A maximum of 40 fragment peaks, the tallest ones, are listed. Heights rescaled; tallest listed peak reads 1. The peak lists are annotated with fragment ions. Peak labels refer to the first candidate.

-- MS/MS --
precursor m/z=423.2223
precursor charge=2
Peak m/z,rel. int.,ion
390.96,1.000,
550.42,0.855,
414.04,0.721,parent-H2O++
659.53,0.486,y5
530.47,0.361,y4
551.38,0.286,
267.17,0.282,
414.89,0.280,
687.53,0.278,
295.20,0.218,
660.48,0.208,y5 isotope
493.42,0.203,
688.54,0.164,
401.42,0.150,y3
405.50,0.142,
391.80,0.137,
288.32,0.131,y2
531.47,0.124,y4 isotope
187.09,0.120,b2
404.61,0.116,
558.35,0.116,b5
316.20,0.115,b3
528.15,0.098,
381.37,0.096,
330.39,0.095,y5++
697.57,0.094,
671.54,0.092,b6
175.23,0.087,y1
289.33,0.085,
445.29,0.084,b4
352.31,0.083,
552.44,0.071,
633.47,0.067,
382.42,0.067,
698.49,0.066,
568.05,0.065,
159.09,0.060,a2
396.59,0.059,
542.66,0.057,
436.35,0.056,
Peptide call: DAEEIIR (outside chance); else DAEELIR (outside chance); else DAEELLR (outside chance)

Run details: This one is from Selaginella moellendorffii. Recorded for this sample: run type: fraction series; material: green tissue; extract: native protein extract, size exclusion chromatography; fraction: SEC fraction 23. Protease: trypsin. Tandem mass spectra were obtained on Orbitrap Fusion Lumos. Fragment masses are of low resolution, good to about 0.5 m/z.